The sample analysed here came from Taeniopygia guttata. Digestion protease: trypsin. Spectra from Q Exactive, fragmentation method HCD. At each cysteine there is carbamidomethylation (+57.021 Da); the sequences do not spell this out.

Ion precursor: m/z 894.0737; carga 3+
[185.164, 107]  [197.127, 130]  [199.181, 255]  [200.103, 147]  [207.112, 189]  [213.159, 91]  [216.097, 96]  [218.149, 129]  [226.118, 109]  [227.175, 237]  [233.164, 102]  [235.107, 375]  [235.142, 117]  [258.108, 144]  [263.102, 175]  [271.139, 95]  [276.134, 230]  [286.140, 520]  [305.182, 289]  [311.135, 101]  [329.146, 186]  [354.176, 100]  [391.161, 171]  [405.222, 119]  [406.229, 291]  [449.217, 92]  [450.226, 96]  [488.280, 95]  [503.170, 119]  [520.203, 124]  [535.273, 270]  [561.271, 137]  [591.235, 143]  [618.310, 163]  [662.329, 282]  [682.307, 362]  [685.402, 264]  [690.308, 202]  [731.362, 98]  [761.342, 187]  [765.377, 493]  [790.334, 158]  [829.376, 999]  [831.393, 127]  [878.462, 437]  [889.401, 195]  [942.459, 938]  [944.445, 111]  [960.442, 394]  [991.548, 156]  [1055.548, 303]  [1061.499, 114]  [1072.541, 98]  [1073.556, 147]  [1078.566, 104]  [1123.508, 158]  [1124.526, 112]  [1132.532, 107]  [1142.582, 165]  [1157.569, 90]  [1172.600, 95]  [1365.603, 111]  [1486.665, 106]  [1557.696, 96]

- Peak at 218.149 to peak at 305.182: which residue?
  The two peaks differ by 87.033; this matches serine (S), residue mass 87.032.

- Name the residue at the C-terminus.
  Lysine, i.e. K.

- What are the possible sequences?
  AVDFQEAQAYADDNSLLFM(ox)ETSAK, high, 99%

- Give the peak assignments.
  199.18 int. LL-CO; 200.10 int. AQ; 207.11 int. AY-CO; 218.15 y2; 227.18 int. LL; 235.11 int. AY; 258.11 int. QE; 263.10 int. DF; 271.14 int. AQA; 276.13 int. FQ; 286.14 b3; 305.18 y3; 311.14 int. QEA-H2O; 329.15 int. QEA; 391.16 int. DFQ; 406.23 y4; 520.20 int. DFQE; 535.27 y5; 561.27 b5; 618.31 y6-CH4SO; 682.31 y6; 690.31 b6; 761.34 b7; 765.38 y7-CH4SO; 829.38 y7; 878.46 y8-CH4SO; 889.40 b8; 942.46 y8; 960.44 b9; 991.55 y9-CH4SO; 1055.55 y9; 1123.51 b10; 1124.53 y20 2+; 1142.58 y10; 1486.67 y13; 1557.70 y14

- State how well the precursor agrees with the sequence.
  Referenced to the computed m/z of 894.0743, the error is -0.7 ppm.